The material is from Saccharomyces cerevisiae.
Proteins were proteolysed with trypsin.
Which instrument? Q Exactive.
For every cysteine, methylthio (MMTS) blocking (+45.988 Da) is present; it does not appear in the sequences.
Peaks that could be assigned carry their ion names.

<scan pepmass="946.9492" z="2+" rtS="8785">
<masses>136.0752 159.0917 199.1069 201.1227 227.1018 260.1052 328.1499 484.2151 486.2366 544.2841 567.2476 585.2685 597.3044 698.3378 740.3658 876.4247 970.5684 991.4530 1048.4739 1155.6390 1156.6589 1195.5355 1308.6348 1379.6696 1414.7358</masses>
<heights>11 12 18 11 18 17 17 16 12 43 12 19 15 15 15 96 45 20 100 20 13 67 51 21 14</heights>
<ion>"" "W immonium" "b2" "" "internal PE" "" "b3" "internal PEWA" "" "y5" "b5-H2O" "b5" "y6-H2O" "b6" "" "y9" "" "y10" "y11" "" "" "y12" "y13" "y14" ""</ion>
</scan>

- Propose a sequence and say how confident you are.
  TPEWALFGN(+0.98)GGFAPGNTR, 0.99

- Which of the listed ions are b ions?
  b2, b3, b5 and b6.

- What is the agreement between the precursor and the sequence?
  m/z calculated: 946.9499. Resulting error: -0.8 ppm.